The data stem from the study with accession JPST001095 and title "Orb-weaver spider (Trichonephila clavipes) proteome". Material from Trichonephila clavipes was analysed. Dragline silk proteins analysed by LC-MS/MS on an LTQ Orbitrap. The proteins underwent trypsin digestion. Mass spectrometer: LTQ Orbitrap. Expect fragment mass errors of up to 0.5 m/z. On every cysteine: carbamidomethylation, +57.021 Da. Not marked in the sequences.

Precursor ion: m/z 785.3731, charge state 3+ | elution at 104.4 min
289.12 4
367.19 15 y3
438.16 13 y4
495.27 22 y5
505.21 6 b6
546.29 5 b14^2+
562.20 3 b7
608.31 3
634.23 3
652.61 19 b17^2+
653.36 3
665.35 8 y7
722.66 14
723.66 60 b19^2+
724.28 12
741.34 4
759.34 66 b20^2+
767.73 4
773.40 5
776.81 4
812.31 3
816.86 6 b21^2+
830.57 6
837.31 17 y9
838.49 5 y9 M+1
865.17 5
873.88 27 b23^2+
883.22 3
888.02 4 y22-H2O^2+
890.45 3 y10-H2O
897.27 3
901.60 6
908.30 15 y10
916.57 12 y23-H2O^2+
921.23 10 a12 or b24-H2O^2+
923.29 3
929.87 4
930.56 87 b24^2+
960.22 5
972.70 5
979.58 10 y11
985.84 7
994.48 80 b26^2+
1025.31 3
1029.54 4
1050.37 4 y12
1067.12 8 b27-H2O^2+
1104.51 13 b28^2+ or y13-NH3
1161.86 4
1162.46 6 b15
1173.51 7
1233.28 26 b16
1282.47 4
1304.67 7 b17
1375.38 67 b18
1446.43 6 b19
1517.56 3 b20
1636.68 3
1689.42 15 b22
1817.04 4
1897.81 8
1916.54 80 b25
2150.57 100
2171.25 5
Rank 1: GGYGGLGGGSDAAAAAAAAADGGIGAYGK
Chance of being right: 0.99
PTMs: none; Molecular formula: C99H152N30O37; Calculated monoisotopic mass: 2353.0935 Da; Intensity explained: 74%; Bond coverage: 15 of 28; Precursor neutral mass: 2353.097 Da